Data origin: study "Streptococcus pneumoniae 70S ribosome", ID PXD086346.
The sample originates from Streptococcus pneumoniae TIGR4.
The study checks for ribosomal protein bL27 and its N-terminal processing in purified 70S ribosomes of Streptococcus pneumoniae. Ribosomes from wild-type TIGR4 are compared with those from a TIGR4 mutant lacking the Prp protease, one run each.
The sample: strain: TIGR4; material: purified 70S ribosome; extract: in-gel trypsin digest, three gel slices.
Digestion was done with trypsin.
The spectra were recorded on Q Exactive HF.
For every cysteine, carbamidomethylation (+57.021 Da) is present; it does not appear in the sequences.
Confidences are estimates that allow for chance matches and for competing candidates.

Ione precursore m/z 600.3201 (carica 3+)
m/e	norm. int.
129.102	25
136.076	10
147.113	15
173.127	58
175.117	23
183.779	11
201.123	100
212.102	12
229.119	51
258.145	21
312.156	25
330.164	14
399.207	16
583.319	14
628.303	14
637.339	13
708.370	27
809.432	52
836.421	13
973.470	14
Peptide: VETVVQGLHQAGTGFQK
Est. probability: 0.90
Modified residues: none; Mass error: +0.6 ppm; Share of listed intensity explained: 70%; Backbone bonds with an ion: 7 of 16; From protein: Capsular polysaccharide biosynthesis protein (SP_0103, A0A0H2UMZ0); Observed mass: 1797.938 Da; Order not fixed by the main ion series: V1-E2, V4-L8, G12-Q16
Peak labels:
147.113	y1 +K
637.339	y6
708.370	y7 +A
836.421	y8 +Q
973.470	y9 +H
229.119	b2 +VE
330.164	b3 +T
129.102	y1-H2O
258.145	y2-NH3
312.156	b3-H2O
809.432	b8-NH3
201.123	a2